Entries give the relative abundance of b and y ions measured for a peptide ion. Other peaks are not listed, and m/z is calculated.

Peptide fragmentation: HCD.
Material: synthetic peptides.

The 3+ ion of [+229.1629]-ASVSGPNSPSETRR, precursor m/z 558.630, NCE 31
{175.119, 46.0} <y1>
{216.638, 47.0} <y3^2+>
{301.207, 9.0} <b1>
{373.201, 53.0} <y6^2+>
{388.239, 11.0} <b2>
{416.717, 28.0} <y7^2+>
{432.268, 4.0} <y3>
{487.308, 30.0} <b3>
{522.265, 24.0} <y9^2+>
{550.776, 18.0} <y10^2+>
{574.340, 43.0} <b4>
{594.292, 14.0} <y11^2+>
{631.361, 100.0} <b5>
{643.826, 5.0} <y12^2+>
{648.342, 4.0} <y5>
{687.342, 39.0} <y13^2+>
{745.395, 35.0} <y6>
{750.386, 75.0} <b13^2+>
{832.427, 6.0} <y7>
{842.457, 27.0} <b7>
{929.489, 29.0} <b8>
{1242.616, 15.0} <b11>

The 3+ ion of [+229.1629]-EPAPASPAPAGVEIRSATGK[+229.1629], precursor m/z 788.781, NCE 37
{359.213, 100.0} <b1>
{376.276, 4.1} <y1>
{433.297, 5.5} <y2>
{456.266, 9.6} <b2>
{481.303, 30.1} <y7^2+>
{527.303, 30.1} <b3>
{534.345, 6.8} <y3>
{605.382, 4.1} <y4>
{623.869, 4.1} <y10^2+>
{692.414, 11.0} <y5>
{695.393, 8.2} <b5>
{707.914, 21.9} <y12^2+>
{743.433, 4.1} <y13^2+>
{782.425, 15.1} <b6>
{791.959, 41.1} <y14^2+>
{835.475, 16.4} <y15^2+>
{836.965, 1.4} <b15^2+>
{870.994, 5.5} <y16^2+>
{919.520, 53.4} <y17^2+>
{950.514, 9.6} <b8>
{955.039, 8.2} <y18^2+>
{995.034, 2.7} <b19^2+>
{1003.565, 49.3} <y19^2+>
{1090.642, 1.4} <y8>
{1118.604, 1.4} <b10>
{1246.732, 1.4} <y10>
{1403.737, 2.7} <b13>
{1414.822, 5.5} <y12>
{1582.911, 5.5} <y14>

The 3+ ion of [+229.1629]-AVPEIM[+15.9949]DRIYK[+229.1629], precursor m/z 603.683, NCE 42
{301.207, 81.0} <b1>
{376.276, 31.0} <y1>
{400.276, 100.0} <b2>
{404.766, 40.0} <y4^2+>
{462.279, 10.0} <y5^2+>
{497.328, 2.0} <b3>
{539.339, 41.0} <y2>
{626.371, 39.0} <b4>
{652.423, 19.0} <y3>
{705.387, 1.0} <y9^2+>
{739.455, 7.0} <b5>
{808.524, 2.0} <y4>
{1433.766, 4.0} <b10>

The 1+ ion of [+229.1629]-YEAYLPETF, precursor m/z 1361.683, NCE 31
{267.134, 1.0} <y2>
{393.234, 6.0} <b1>
{493.229, 4.0} <y4>
{522.276, 20.0} <b2>
{593.313, 43.0} <b3>
{606.313, 2.0} <y5>
{756.377, 100.0} <b4>
{869.461, 59.0} <b5>
{1095.556, 5.0} <b7>
{1196.604, 2.0} <b8>

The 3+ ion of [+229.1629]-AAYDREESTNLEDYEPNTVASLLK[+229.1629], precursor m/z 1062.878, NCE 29
{301.207, 13.0} <b1>
{372.244, 8.0} <b2>
{376.276, 76.0} <y1>
{489.360, 47.0} <y2>
{532.764, 5.0} <b7^2+>
{586.366, 15.0} <y9^2+>
{602.444, 19.0} <y3>
{626.804, 7.0} <b9^2+>
{650.335, 22.0} <b4>
{683.825, 13.0} <b10^2+>
{689.476, 46.0} <y4>
{740.367, 12.0} <b11^2+>
{760.513, 79.0} <y5>
{804.889, 20.0} <b12^2+>
{859.581, 29.0} <y6>
{862.402, 100.0} <b13^2+>
{943.934, 26.0} <b14^2+>
{960.629, 14.0} <y7>
{1008.455, 81.0} <b15^2+>
{1074.672, 7.0} <y8>
{1164.527, 9.0} <b18^2+>
{1171.725, 77.0} <y9>
{1300.767, 11.0} <y10>
{1463.831, 18.0} <y11>
{1723.797, 12.0} <b13>

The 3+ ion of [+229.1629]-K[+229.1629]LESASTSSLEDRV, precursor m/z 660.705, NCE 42
{118.086, 3.0} <y1>
{274.187, 100.0} <y2>
{294.218, 37.0} <b1^2+>
{350.760, 19.0} <b2^2+>
{389.214, 41.0} <y3>
{415.281, 67.0} <b3^2+>
{458.797, 38.0} <b4^2+>
{494.316, 27.0} <b5^2+>
{518.257, 7.0} <y4>
{537.832, 30.0} <b6^2+>
{587.428, 13.0} <b1>
{588.355, 16.0} <b7^2+>
{631.341, 6.0} <y5>
{631.871, 16.0} <b8^2+>
{675.387, 15.0} <b9^2+>
{700.512, 3.0} <b2>
{718.373, 7.0} <y6>
{731.930, 2.0} <b10^2+>
{796.451, 1.0} <b11^2+>
{805.405, 10.0} <y7>
{829.555, 5.0} <b3>
{853.964, 7.0} <b12^2+>
{906.453, 6.0} <y8>
{916.587, 3.0} <b4>
{987.624, 3.0} <b5>
{993.485, 6.0} <y9>
{1064.522, 3.0} <y10>
{1074.656, 3.0} <b6>
{1151.554, 7.0} <y11>
{1280.596, 3.0} <y12>
{1393.681, 4.0} <y13>

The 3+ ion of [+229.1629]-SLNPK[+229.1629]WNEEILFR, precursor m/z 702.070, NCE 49
{175.119, 82.0} <y1>
{317.202, 100.0} <b1>
{322.187, 16.0} <y2>
{430.286, 47.0} <b2>
{435.271, 11.0} <y3>
{499.824, 25.0} <b5^2+>
{544.329, 75.0} <b3>
{548.355, 18.0} <y4>
{592.863, 6.0} <b6^2+>
{641.382, 12.0} <b4>
{649.885, 7.0} <b7^2+>
{677.398, 11.0} <y5>
{714.406, 5.0} <b8^2+>
{778.927, 2.0} <b9^2+>
{806.441, 6.0} <y6>
{920.484, 6.0} <y7>
{1106.563, 8.0} <y8>

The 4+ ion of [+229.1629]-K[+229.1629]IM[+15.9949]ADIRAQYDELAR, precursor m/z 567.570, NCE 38
{175.119, 27.0} <y1>
{246.156, 3.0} <y2>
{294.218, 9.0} <b1^2+>
{350.760, 6.0} <b2^2+>
{359.240, 9.0} <y3>
{424.277, 2.0} <b3^2+>
{488.283, 18.0} <y4>
{517.309, 16.0} <b5^2+>
{561.289, 2.0} <y9^2+>
{587.428, 1.0} <b1>
{593.999, 4.0} <b11^3+>
{603.310, 7.0} <y5>
{617.831, 100.0} <y10^2+>
{637.013, 3.0} <b12^3+>
{674.708, 1.0} <b13^3+>
{698.387, 2.0} <b14^3+>
{710.863, 3.0} <y12^2+>
{766.373, 6.0} <y6>
{894.432, 2.0} <y7>
{965.469, 6.0} <y8>

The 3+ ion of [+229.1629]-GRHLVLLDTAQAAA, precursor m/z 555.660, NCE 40
{161.092, 20.7} <y2>
{232.129, 1.1} <y3>
{290.679, 1.1} <b3^2+>
{347.222, 5.7} <b4^2+>
{396.756, 19.5} <b5^2+>
{443.293, 2.3} <b2>
{453.298, 37.9} <b6^2+>
{509.840, 28.7} <b7^2+>
{567.353, 100.0} <b8^2+>
{580.352, 1.1} <b3>
{617.877, 26.4} <b9^2+>
{693.436, 1.1} <b4>
{717.425, 4.6} <b11^2+>
{792.504, 2.3} <b5>
{905.588, 2.3} <b6>
{1133.699, 2.3} <b8>

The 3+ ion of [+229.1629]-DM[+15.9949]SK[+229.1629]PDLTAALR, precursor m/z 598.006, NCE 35
{175.119, 100.0} <y1>
{345.197, 41.2} <b1>
{430.277, 11.8} <y4>
{468.765, 29.4} <b4^2+>
{531.325, 11.8} <y5>
{574.805, 70.6} <b6^2+>
{607.377, 58.8} <y9^2+>
{644.409, 100.0} <y6>
{650.893, 35.3} <y10^2+>
{681.871, 11.8} <b8^2+>
{717.389, 17.7} <b9^2+>
{724.411, 11.8} <y11^2+>
{752.908, 23.5} <b10^2+>
{809.450, 11.8} <b11^2+>
{856.489, 29.4} <y8>

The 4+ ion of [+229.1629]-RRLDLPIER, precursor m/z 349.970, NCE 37
{175.119, 21.0} <y1>
{181.462, 7.0} <b2^3+>
{219.157, 2.0} <b3^3+>
{257.499, 100.0} <b4^3+>
{257.653, 1.0} <y4^2+>
{271.690, 5.0} <b2^2+>
{304.162, 16.0} <y2>
{328.232, 4.0} <b3^2+>
{385.745, 34.0} <b4^2+>
{417.246, 16.0} <y3>
{442.287, 1.0} <b5^2+>
{514.298, 14.0} <y4>
{627.382, 5.0} <y5>

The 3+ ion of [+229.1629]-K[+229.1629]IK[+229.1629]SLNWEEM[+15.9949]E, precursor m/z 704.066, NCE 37
{148.060, 19.0} <y1>
{294.218, 5.0} <b1^2+>
{295.096, 24.0} <y2>
{350.760, 3.0} <b2^2+>
{424.138, 2.0} <y3>
{529.389, 16.0} <b3^2+>
{572.905, 16.0} <b4^2+>
{587.428, 15.0} <b1>
{629.447, 20.0} <b5^2+>
{686.468, 100.0} <b6^2+>
{779.508, 29.0} <b7^2+>
{844.029, 44.0} <b8^2+>
{908.550, 18.0} <b9^2+>
{1371.929, 1.0} <b6>

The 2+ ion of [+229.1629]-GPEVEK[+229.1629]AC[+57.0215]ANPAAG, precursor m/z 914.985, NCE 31
{287.192, 6.0} <b1>
{315.166, 15.0} <y4>
{429.209, 3.0} <y5>
{513.287, 6.0} <b3>
{585.350, 4.0} <b7^2+>
{612.355, 3.0} <b4>
{665.365, 9.0} <b8^2+>
{700.884, 15.0} <b9^2+>
{741.398, 5.0} <b5>
{757.906, 100.0} <b10^2+>
{771.893, 1.0} <y13^2+>
{806.432, 13.0} <b11^2+>
{841.950, 61.0} <b12^2+>
{877.469, 52.0} <b13^2+>
{1088.572, 2.0} <y9>
{1098.656, 1.0} <b6>
{1169.693, 2.0} <b7>
{1217.615, 1.0} <y10>
{1316.683, 1.0} <y11>
{1400.761, 2.0} <b9>
{1514.804, 4.0} <b10>